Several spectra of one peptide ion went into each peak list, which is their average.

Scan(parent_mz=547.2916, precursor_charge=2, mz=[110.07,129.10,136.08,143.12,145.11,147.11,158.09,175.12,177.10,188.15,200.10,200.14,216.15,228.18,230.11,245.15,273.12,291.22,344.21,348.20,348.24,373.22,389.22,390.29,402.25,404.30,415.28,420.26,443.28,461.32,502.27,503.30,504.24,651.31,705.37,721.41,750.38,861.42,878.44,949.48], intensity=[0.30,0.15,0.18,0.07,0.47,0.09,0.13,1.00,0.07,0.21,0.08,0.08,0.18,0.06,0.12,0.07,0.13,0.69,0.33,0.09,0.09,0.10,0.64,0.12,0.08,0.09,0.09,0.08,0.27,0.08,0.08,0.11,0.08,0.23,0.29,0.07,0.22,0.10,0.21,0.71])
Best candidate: [iTRAQ4plex]-AQVFDVDR
Probability correct: 99%
Competing matches: none
Modified residues: an iTRAQ 4-plex tag on the N-terminus | Bonds covered: 6 of 7 | Order not fixed by the main ion series: V6-D7
Fragment ions: 175.12 -> y1 | 389.22 -> y3 | 145.11 -> tag ion | 344.21 -> b2 | 705.37 -> b5 | 443.28 -> b3 | 651.31 -> y5 | 750.38 -> y6 | 188.15 -> a1 | 878.44 -> y7 | 216.15 -> b1 | 158.09 -> y1-NH3 | 273.12 -> y2-NH3 | 861.42 -> y7-NH3 | 415.28 -> a3 | 504.24 -> y4

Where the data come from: Sample organism: Plasmodium falciparum. MS/MS fragmentation: HCD.